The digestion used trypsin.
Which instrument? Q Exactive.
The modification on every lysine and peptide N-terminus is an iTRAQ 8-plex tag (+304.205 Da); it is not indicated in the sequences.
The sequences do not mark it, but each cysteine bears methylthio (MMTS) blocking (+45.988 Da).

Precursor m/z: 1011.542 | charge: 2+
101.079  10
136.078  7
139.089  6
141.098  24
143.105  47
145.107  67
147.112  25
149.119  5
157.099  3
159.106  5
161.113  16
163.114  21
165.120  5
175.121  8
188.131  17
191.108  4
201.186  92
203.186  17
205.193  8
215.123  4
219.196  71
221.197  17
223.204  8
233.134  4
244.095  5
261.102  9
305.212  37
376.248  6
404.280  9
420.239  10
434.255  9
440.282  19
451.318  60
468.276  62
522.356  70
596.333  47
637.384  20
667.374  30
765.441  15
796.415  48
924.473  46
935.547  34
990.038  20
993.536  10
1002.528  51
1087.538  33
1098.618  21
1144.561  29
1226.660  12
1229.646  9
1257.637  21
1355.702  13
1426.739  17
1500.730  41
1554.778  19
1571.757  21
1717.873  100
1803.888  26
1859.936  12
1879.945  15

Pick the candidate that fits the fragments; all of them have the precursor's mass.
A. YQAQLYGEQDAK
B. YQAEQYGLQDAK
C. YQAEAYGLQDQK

B
Ion matches (b and y): 13 for A, 19 for B and 12 for C.

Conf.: 0.99
Marked peaks: {"imm. Y": 136.078, "internal QD": 244.095, "whole tag": 305.212, "a1": 440.282, "y1": 451.318, "b1": 468.276, "y2": 522.356, "b2": 596.333, "y3": 637.384, "b3": 667.374, "y4": 765.441, "b4": 796.415, "b5": 924.473, "y6": 935.547, "prec-H2O^2": 1002.528, "b6": 1087.538, "y7": 1098.618, "b7": 1144.561, "y8": 1226.660, "a8": 1229.646, "b8": 1257.637, "y9": 1355.702, "y10": 1426.739, "b10": 1500.730, "b11": 1571.757}